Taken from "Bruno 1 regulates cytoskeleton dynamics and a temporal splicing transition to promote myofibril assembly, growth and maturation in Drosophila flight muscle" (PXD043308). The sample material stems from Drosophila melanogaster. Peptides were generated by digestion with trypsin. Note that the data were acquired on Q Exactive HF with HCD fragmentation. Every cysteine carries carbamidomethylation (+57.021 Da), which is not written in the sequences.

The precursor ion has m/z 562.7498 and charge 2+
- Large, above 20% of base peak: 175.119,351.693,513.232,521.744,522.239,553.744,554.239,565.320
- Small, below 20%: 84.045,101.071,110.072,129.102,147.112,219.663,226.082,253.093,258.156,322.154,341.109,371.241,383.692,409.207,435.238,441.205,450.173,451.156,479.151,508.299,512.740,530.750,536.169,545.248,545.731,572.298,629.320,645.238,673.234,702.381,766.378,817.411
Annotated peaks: 175.119 = y1 +R, 322.154 = y2 +M(ox), 435.238 = y3 +I, 572.298 = y4 +H, 629.320 = y5 +G, 766.378 = y6 +H, 383.692 = y6(2+), 441.205 = y7(2+) +D, 258.156 = y2-64, 371.241 = y3-64, 508.299 = y4-64, 565.320 = y5-64, 702.381 = y6-64, 351.693 = y6-64(2+), 817.411 = y7-64, 409.207 = y7-64(2+), 226.082 = b2-18, 341.109 = b3-18, 479.151 = b4-17, 536.169 = b5-17, 673.234 = b6-17, 101.071 = a1, 530.750 = parent-64(2+), 553.744 = parent-18(2+), 554.239 = parent-17(2+), 84.045 = imm Q-17, 110.072 = imm H
Plausible peptides:
  QDDHGHIM(ox)R (prob. 0.99)
Mods: oxidation on M8
Molecular formula: C44H69N17O16S
Share of listed intensity explained: 58%
From protein: Heat shock protein 26 (Hsp26, P02517)
Protein positions: 122-130
Precursor neutral mass: 1123.485 Da